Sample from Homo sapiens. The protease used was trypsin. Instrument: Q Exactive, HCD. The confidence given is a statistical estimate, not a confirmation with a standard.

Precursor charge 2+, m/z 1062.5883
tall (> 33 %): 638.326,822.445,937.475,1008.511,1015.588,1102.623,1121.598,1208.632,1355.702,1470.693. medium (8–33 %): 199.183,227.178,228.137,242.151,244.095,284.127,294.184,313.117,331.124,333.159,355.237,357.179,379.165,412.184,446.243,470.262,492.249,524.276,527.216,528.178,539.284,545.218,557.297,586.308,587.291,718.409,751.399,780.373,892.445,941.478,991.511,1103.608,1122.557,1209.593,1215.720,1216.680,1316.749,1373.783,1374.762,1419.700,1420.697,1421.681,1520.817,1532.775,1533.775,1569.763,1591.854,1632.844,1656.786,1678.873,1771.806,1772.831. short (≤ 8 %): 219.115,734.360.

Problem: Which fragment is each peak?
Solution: y7 718.409 | y10 1015.588 | y11 1102.623 | y12 1215.720 | y13 1316.749 | y14 1373.783 | y15 1520.817 | y16 1591.854 | y17 1678.873 | b2 219.115 | b3 333.159 | b4 446.243 | b6-H2O 586.308 | b6-NH3 587.291 | b7-NH3 734.360

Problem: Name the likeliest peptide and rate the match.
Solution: {"AFNLSAFGTLSPSLGNSSILK": 0.99}

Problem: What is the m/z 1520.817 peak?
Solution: The signal at m/z 1520.817 is annotated y15: the last 15 residues (FGTLSPSLGNSSILK), charge 1+.